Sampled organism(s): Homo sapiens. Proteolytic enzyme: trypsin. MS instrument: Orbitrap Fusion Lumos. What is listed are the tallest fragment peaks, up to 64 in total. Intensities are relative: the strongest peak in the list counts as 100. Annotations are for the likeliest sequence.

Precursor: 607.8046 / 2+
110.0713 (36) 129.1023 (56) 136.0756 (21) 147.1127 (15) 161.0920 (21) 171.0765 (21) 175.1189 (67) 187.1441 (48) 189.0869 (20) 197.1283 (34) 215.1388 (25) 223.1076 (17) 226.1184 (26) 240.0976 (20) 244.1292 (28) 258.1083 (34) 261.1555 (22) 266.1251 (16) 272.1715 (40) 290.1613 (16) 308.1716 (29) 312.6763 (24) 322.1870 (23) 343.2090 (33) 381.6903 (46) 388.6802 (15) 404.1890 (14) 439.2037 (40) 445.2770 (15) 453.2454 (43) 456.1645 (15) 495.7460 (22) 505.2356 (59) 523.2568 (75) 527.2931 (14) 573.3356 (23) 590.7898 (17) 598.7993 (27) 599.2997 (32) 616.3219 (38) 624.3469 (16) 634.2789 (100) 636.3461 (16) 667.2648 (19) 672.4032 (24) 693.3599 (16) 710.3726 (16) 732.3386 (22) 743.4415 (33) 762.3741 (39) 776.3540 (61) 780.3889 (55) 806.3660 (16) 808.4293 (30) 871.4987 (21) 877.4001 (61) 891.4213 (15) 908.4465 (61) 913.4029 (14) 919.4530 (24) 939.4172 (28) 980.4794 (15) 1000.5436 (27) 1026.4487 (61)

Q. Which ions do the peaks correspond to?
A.
- y(1) +R, 175.1189
- y(3) +ND, 404.1890
- y(4) +T, 505.2356
- y(5) +E, 634.2789
- y(6) +K, 762.3741
- y(6)++, 381.6903
- y(7) +D, 877.4001
- y(7)++, 439.2037
- y(8)++ +I, 495.7460
- b(6), 710.3726
- a(2), 197.1283
- precursor-H2O++, 598.7993
- precursor-H2O++ isotope, 599.2997

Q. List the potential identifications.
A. {"(pyro)-QLIDKETNDR": "99%"}

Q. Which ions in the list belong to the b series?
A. b6.